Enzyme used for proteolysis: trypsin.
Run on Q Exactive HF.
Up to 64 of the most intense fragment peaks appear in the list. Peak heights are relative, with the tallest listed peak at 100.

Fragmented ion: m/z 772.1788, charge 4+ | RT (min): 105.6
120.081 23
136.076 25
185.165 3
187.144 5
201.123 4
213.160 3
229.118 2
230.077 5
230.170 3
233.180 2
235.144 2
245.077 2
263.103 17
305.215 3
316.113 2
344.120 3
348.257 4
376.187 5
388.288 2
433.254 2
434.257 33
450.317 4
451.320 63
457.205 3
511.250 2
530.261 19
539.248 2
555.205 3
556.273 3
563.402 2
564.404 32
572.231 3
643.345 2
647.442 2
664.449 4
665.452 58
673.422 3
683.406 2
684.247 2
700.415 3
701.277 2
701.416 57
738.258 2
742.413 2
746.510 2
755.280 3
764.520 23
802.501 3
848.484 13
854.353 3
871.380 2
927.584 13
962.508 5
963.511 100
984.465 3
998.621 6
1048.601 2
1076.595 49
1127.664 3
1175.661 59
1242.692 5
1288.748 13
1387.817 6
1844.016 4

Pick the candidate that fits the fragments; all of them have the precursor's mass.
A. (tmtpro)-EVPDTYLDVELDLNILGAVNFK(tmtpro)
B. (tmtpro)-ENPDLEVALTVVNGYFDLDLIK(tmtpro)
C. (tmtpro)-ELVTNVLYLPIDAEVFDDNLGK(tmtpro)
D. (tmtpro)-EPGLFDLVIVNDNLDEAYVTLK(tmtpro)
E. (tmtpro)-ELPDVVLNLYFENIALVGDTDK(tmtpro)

(tmtpro)-EPGLFDLVIVNDNLDEAYVTLK(tmtpro), labeled D.

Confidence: almost certain, 99%
Identified fragments:
y1 451.320
y2 564.404
y3 665.452
y4 764.520
y5 927.584
y6 998.621
y7 1127.664
y8 1242.692
b1 434.257
b4 701.416
b5 848.484
b6 963.511
b7 1076.595
b8 1175.661
b9 1288.748
b10 1387.817
b14 1844.016
y3-H2O 647.442
y4-H2O 746.510
b4-H2O 683.406
a4 673.422
a7 1048.601
int LV-CO 185.165
int VT 201.123
int LV 213.160
int DL 229.118
int ND 230.077
int DE 245.077
int FD 263.103
int DEA 316.113
int NDN 344.120
int LFD 376.187
int NDNL 457.205
int PGLFD 530.261
int PGLFDL 643.345
immonium F 120.081
immonium Y 136.076
whole tag 305.215